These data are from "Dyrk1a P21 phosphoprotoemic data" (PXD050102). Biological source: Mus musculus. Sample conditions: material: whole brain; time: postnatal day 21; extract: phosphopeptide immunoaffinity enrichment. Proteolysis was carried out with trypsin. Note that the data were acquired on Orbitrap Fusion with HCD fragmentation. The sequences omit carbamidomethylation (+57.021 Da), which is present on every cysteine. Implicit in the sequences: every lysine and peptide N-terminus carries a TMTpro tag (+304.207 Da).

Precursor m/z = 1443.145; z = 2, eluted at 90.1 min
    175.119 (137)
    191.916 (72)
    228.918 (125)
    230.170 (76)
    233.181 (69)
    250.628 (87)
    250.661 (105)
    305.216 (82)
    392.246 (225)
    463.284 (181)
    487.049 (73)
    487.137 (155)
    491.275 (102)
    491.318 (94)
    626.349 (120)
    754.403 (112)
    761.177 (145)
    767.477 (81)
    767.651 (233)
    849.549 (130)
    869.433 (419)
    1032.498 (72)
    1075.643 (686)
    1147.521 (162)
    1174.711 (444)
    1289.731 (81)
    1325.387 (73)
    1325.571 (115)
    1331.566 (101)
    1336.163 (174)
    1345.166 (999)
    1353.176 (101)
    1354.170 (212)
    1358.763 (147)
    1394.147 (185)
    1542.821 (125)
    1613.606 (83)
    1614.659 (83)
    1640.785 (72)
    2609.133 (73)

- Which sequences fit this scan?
  SAYQDYDS(+79.97)DS(+79.97)DVPEELKR (prob. 99%)

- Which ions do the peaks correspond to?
  1075.643 y6; 1174.711 y7; 869.433 b5; 392.246 b1; 1394.147 precursor-98(2+); 463.284 b2; 1147.521 b7; 1358.763 y9-98; 175.119 y1; 849.549 y4; 626.349 b3; 754.403 b4; 1331.566 b9-98; 1613.606 b11-98; 305.216 intact tag; 1289.731 y8; 1640.785 y11-98; 1032.498 b6

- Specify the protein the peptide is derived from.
  Syndetin (Vps50, Q8CI71), residues 552 to 569.

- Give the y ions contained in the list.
  y1, y4, y6, y7 and y8.